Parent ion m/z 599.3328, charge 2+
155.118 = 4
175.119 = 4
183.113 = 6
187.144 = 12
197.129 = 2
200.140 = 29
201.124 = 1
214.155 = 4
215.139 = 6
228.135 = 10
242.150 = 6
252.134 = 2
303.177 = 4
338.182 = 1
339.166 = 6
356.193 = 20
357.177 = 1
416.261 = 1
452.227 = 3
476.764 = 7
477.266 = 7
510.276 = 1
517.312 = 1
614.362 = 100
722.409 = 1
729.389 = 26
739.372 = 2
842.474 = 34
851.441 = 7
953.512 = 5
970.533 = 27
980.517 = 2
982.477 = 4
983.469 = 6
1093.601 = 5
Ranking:
- NLQIQKDNPK 0.75
Precursor neutral mass: 1196.651 Da
What each peak is: 842.474 (y7); 200.140 (a2); 970.533 (y8); 729.389 (y6); 356.193 (b3); 228.135 (b2); 477.266 (y8-18^2 13C); 476.764 (y8-18^2); 242.150 (int. LQ); 339.166 (b3-17); 953.512 (y8-17); 214.155 (int. LQ-28); 338.182 (b3-18)

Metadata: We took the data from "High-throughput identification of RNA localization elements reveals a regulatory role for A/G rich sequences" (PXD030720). Organism(s): Mus musculus. The peptides result from digestion with trypsin. The instrument in this experiment was Q Exactive HF. Fragment m/z values are singly charged equivalents where a charge could be assigned, and as recorded otherwise.